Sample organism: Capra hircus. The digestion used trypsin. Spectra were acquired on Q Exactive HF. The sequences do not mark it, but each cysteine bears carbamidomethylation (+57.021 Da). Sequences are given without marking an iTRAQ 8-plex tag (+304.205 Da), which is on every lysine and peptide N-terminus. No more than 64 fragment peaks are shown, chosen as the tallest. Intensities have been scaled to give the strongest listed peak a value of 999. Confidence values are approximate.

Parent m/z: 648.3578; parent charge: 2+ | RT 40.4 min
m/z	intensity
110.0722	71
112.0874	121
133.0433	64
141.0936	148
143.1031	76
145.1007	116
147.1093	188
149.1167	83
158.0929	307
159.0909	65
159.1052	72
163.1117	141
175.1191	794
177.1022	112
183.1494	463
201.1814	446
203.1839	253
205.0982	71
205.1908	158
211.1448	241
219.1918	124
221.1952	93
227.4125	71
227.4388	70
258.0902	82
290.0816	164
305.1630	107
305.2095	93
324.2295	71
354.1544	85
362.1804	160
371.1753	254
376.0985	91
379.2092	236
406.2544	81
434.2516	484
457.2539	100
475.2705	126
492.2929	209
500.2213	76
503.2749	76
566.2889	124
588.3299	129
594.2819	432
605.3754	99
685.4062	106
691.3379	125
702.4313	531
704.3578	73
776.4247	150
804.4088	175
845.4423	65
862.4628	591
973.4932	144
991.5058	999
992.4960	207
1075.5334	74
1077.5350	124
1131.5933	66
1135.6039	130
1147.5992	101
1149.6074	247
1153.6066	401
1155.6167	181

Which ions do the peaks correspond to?
112.0874  Imm-R-NH3
133.0433  Imm-C(cam)
158.0929  y1-NH3
175.1191  y1
305.1630  y2-NH3
324.2295  int. PII
362.1804  y3-NH3
371.1753  int. CPI
379.2092  y3
406.2544  a1
434.2516  b1
475.2705  y4-NH3
492.2929  y4
566.2889  a2
594.2819  b2
605.3754  y5
685.4062  y6-NH3
691.3379  b3
702.4313  y6
845.4423  y7-NH3
862.4628  y7

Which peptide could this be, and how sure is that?
1. ECPIIGFR: 0.99

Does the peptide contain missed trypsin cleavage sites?
It has none.

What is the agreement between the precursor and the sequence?
The deviation from the calculated m/z of 648.3578 is 0.0 ppm.

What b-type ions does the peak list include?
b1, b2 and b3.